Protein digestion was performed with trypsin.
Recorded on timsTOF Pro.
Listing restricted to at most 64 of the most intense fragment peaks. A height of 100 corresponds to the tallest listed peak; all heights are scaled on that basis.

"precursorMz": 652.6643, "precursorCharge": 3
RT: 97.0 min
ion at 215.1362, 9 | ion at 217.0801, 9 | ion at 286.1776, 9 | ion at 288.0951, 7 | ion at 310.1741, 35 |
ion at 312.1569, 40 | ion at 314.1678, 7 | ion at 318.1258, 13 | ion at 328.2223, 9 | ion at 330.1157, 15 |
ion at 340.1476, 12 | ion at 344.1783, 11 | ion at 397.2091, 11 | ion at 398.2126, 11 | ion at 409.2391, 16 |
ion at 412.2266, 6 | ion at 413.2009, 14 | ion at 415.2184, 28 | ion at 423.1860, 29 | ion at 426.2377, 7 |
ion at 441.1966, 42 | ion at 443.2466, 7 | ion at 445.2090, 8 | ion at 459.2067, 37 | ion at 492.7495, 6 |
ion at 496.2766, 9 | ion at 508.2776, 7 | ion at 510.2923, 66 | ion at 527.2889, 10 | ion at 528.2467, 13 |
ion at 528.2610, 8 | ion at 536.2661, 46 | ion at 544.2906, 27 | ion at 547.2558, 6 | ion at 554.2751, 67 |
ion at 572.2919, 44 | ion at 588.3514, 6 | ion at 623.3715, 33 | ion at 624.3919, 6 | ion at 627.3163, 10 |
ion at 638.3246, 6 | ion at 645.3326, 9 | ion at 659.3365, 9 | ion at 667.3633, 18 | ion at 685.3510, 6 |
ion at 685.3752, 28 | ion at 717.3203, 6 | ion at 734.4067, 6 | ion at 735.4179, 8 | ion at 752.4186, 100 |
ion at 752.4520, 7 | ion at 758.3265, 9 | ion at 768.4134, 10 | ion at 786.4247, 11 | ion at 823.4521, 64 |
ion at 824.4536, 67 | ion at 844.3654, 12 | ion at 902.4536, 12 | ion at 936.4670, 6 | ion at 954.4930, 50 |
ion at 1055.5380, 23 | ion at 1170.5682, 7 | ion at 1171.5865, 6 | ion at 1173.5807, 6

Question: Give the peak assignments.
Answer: 752.4186 [y6]; 554.2751 [b5-H2O]; 824.4536 [y7 M+1]; 510.2923 [y4]; 823.4521 [y7]; 954.4930 [y8]; 572.2919 [b5]; 441.1966 [b4-H2O]; 459.2067 [b4]; 310.1741 [y2]; 623.3715 [y5]; 415.2184 [int AELT]; 685.3752 [b6]; 1055.5380 [y9]; 667.3633 [b6-H2O]; 409.2391 [y3]; 318.1258 [int TDT]; 340.1476 [b3-H2O]; 344.1783 [int ELT]; 786.4247 [b7]; 627.3163 [y11-H2O(2+)]; 768.4134 [b7-H2O]; 215.1362 [a2]; 328.2223 [int TLI]; 217.0801 [int DT]; 445.2090 [int MAEL]; 314.1678 [int AEL]; 443.2466 [int LDTL]; 1170.5682 [y10]; 412.2266 [y7(2+)]; 734.4067 [y6-H2O]

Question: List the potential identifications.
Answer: ELDTLITDTMAELTVYK
ID confidence: 99%

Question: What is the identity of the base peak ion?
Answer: Ion: y6. m/z: 752.4186. Corresponds to the last 6 residues (ELTVYK), charge 1+.